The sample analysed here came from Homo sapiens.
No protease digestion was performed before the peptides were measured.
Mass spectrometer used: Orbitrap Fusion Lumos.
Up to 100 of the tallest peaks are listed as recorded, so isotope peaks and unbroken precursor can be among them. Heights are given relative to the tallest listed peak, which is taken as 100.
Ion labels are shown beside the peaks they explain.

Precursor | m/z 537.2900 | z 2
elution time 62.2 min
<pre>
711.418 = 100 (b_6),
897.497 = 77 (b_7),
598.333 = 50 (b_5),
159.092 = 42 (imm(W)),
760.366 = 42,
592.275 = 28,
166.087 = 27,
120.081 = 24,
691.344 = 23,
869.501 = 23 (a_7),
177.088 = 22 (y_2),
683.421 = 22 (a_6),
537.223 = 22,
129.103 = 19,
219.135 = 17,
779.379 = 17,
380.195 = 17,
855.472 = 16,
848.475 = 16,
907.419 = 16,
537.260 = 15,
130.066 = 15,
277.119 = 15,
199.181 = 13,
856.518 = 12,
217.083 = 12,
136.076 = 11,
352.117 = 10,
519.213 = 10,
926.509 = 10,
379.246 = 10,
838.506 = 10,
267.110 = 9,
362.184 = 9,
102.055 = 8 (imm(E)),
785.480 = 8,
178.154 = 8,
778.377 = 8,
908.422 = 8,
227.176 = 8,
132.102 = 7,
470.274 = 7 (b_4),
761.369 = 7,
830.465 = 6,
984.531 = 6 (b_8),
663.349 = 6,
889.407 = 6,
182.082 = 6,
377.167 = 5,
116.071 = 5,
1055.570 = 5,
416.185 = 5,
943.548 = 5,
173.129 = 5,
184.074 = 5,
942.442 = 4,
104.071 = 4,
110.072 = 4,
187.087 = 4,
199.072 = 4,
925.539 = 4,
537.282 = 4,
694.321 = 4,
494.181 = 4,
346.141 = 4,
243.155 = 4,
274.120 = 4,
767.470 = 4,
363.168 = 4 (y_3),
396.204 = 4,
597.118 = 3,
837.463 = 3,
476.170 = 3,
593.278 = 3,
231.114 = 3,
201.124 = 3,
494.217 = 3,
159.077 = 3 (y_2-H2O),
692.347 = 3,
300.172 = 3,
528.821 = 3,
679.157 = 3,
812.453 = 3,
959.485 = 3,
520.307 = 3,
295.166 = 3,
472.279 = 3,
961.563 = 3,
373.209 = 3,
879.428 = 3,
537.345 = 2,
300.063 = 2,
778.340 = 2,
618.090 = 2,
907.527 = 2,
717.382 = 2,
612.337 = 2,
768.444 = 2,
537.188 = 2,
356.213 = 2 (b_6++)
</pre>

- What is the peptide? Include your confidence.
  REALQLWSA (near certain, 99%)